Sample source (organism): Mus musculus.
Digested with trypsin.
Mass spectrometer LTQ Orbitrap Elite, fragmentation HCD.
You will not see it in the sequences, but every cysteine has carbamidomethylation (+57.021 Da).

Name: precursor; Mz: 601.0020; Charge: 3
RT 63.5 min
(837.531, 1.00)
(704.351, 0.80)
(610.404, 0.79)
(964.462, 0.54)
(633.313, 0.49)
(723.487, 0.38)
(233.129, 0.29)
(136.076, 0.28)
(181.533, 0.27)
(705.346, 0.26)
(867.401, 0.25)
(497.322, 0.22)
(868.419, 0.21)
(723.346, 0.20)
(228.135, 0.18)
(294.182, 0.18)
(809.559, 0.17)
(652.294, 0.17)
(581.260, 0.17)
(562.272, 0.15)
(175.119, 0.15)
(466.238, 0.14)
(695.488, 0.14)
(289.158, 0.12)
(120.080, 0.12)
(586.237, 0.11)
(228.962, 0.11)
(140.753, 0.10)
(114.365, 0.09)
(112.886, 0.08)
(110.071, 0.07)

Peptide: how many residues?
15 amino acid residues.

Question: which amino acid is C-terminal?
Arginine, i.e. R.

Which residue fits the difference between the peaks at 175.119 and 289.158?
The residue matching the gap of 114.039 is asparagine (N), residue mass 114.043.

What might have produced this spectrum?
RQLVLLNPYAALCNR - 0.99

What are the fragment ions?
| m/z | ion |
|---|---|
| 136.076 | Imm-Y |
| 175.119 | y1 |
| 228.135 | int. LN |
| 289.158 | y2 |
| 497.322 | b4 |
| 562.272 | y4 |
| 610.404 | b5 |
| 633.313 | y5 |
| 695.488 | a6 |
| 704.351 | y6 |
| 723.487 | b6 |
| 837.531 | b7 |
| 964.462 | y8 |

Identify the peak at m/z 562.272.
The annotation at m/z 562.272 is y4, which stands for the last 4 residues (LCNR), charge 1+.

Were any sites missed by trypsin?
Total missed: 1 (after R1).

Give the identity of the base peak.
m/z 837.531: b7, the first 7 residues (RQLVLLN), charge 1+.

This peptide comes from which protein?
Tetratricopeptide repeat protein 36 (Ttc36, Q8VBW8), residues 156 to 170.